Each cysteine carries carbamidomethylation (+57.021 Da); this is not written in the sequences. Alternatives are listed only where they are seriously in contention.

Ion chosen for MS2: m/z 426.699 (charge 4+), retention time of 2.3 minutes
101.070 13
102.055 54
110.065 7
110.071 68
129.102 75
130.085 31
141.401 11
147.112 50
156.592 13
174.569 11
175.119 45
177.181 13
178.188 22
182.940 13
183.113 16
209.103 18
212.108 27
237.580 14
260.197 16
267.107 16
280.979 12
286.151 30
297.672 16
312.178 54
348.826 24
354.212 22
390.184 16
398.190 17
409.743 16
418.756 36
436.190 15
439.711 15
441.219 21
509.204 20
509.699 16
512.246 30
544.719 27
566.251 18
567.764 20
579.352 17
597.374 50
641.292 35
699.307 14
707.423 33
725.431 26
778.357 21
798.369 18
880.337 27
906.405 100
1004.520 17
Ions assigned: 175.119 y1 +R, 312.178 y2 +H, 156.592 y2 2+, 441.219 y3 +E, 699.307 y5 +EE, 798.369 y6 +V, 398.190 y9 3+ +EHQ, 286.151 b2 +RE, 512.246 b4 +PE, 641.292 b5 +E, 778.357 b6 +H, 906.405 b7 +Q, 567.764 b9 2+ +VE, 212.108 y3-H2O 2+, 101.070 Imm-Q, 102.055 Imm-E, 110.071 Imm-H
Match: REPEEHQVEEEHR
ID confidence: firm
Other possibilities: n/a
Mods: none
Formula: C69H106N24O27
Theoretical neutral mass: 1702.7659 Da
Share of listed intensity explained: 44%
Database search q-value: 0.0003
Order not fixed by the main ion series: R1-E2, P3-E4

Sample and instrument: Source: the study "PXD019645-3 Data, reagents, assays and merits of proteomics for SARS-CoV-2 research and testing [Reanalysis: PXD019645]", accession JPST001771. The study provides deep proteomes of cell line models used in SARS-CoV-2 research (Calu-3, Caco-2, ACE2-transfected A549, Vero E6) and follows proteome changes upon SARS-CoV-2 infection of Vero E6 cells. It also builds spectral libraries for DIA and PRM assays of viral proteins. Recorded for this sample: material: cells. Proteins were subjected to digestion with trypsin. Spectra were acquired on Orbitrap Fusion Lumos.